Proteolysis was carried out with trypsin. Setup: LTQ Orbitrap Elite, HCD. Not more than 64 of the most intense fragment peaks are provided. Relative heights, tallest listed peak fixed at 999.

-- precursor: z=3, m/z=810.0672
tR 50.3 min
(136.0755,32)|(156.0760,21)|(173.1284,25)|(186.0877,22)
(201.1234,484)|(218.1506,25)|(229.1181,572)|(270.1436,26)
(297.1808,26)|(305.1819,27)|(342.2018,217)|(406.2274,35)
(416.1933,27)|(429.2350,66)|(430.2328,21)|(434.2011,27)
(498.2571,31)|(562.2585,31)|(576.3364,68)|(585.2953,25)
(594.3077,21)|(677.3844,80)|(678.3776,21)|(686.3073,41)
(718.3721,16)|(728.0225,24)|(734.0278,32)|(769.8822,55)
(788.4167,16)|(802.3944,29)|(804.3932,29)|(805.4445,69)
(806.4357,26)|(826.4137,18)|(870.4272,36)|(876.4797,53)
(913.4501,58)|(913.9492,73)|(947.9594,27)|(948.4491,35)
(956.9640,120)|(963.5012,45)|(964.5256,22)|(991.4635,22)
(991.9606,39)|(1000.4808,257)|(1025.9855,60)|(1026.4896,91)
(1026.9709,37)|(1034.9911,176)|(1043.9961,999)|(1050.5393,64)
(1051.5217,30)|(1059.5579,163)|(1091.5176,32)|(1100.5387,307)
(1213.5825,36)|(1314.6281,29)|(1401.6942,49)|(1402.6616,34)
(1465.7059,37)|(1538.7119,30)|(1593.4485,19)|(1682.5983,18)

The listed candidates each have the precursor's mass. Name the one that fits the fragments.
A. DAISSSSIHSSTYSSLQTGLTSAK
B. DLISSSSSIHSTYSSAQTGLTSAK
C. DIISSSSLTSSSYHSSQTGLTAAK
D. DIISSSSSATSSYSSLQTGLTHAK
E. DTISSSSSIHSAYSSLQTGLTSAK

Option B.

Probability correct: 0.99
Peak identities:
m/z 136.0755: immonium Y
m/z 201.1234: a(2)
m/z 218.1506: y(2)
m/z 229.1181: b(2)
m/z 305.1819: y(3)
m/z 342.2018: b(3)
m/z 406.2274: y(4)
m/z 429.2350: b(4)
m/z 430.2328: y(9)-NH3++
m/z 498.2571: b(5)-H2O
m/z 576.3364: y(6)
m/z 585.2953: b(6)-H2O
m/z 677.3844: y(7)
m/z 734.0278: y(22)+++
m/z 769.8822: y(15)++
m/z 788.4167: y(8)-NH3
m/z 804.3932: precursor-NH3+++
m/z 805.4445: y(8)
m/z 826.4137: y(16)++
m/z 876.4797: y(9)
m/z 913.4501: y(18)++
m/z 913.9492: y(18)++ isotope
m/z 947.9594: y(19)-H2O++
m/z 948.4491: y(19)-NH3++
m/z 956.9640: y(19)++
m/z 963.5012: y(10)
m/z 991.4635: y(20)-H2O++
m/z 991.9606: y(20)-NH3++
m/z 1000.4808: y(20)++
m/z 1034.9911: y(21)-H2O++
m/z 1043.9961: y(21)++
m/z 1050.5393: y(11)
m/z 1091.5176: y(22)-H2O++
m/z 1100.5387: y(22)++
m/z 1213.5825: y(12)
m/z 1314.6281: y(13)
m/z 1401.6942: y(14)
m/z 1465.7059: b(14)